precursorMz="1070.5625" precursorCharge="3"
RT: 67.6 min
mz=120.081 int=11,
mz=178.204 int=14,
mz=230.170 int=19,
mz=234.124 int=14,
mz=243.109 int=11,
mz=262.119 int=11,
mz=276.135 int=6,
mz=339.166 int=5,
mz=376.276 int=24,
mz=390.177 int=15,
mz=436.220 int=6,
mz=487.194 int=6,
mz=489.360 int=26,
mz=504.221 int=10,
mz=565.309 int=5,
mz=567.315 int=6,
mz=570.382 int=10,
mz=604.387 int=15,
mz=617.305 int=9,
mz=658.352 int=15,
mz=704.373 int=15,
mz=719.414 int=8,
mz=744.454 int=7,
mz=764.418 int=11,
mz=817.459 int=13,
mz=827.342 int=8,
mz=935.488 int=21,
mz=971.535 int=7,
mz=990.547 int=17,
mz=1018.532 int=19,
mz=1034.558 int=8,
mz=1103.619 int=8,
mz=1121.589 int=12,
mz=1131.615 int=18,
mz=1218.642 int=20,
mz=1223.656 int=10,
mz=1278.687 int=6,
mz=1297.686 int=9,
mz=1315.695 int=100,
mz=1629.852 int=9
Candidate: NFQNIFPPSATLHLSNIPPSVSEDDLK[TMT6plex]
Chance of being right: 0.98
PTMs: a TMT 6/10/11-plex tag on K27
Mass error: +1.5 ppm
Backbone bonds with an ion: 15 of 26
Protein match: Polypyrimidine tract-binding protein 1 (Ptbp1, P17225)
Precursor neutral mass: 3208.666 Da
Fragment assignments: 120.081 = immonium F; 230.170 = cleaved tag; 234.124 = a2; 243.109 = internal QN; 262.119 = b2; 276.135 = internal FQ; 376.276 = y1; 390.177 = b3; 487.194 = b4-NH3; 489.360 = y2; 504.221 = b4; 567.315 = internal PPSATL; 604.387 = y3; 617.305 = b5; 658.352 = y10^2+; 719.414 = y4; 935.488 = y6; 1034.558 = y7; 1121.589 = y8; 1218.642 = y9; 1223.656 = y21^2+; 1297.686 = y10-H2O; 1315.695 = y10; 1629.852 = y13

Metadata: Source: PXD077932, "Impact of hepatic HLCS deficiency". Biological source: Mus musculus. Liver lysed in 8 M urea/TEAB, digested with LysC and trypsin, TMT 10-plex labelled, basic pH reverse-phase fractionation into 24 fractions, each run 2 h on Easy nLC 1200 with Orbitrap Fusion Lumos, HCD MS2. Sample conditions: run type: fraction series; material: liver; genotype: Hlcs floxed; time: 24 h fasted; tmt mix: eGFP-injected control and iCre-injected Hlcs liver knockout; fraction: 4. The proteins were cleaved with trypsin. The measurements used Orbitrap Fusion Lumos as the mass spectrometer and HCD for fragmentation.